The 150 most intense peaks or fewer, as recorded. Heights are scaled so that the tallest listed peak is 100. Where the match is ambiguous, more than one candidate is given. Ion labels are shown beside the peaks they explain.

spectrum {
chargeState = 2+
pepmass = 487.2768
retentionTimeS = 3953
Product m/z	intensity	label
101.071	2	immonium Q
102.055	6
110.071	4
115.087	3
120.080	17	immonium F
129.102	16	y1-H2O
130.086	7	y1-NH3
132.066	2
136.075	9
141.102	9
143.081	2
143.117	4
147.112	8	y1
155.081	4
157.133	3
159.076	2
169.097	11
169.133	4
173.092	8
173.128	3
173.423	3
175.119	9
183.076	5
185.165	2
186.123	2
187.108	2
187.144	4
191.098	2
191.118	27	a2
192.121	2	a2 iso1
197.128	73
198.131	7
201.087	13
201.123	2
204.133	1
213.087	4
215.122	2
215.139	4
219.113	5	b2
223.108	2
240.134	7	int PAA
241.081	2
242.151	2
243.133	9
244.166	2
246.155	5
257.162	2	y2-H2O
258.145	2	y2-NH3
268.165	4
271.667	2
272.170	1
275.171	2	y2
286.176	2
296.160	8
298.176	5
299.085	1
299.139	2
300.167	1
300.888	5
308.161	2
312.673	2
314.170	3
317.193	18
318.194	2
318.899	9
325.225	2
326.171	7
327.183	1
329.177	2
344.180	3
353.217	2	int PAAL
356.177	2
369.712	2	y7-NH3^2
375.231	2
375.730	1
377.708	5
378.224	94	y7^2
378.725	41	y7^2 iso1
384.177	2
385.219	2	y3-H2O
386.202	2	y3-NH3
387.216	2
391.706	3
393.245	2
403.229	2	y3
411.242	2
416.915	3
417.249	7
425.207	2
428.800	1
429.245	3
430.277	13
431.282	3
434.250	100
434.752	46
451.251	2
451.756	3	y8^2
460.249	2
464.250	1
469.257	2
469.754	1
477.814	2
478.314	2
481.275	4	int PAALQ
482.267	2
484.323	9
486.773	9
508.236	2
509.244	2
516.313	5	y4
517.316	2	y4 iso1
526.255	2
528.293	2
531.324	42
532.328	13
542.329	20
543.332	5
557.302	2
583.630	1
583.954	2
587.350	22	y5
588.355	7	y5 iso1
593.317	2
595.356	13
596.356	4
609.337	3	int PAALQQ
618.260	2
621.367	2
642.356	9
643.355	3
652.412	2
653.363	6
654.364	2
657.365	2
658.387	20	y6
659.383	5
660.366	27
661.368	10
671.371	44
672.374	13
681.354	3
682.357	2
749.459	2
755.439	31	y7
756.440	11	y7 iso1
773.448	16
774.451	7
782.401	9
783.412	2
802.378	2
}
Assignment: AFPAALQQK (confidence 99%)
Modifications: none
Chemical formula: C45H72N12O12
Calculated mass: 972.5393 Da
Residues whose order the peaks leave open: none
Likely also present: EALETLAAR, 2+, precursor 487.27. Ions: y1 175.119, b2 201.087, y2 246.155, b3 314.170, y3 317.193, y4 430.277, y5 531.324, y6 660.366, y7 773.448

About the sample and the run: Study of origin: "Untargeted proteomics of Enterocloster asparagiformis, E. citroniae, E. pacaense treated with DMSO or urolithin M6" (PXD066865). Experimental condition: material: cell lysate; treatment: vehicle (DMSO); time: 4 h. The proteins were cleaved with trypsin. Spectra from Orbitrap Fusion.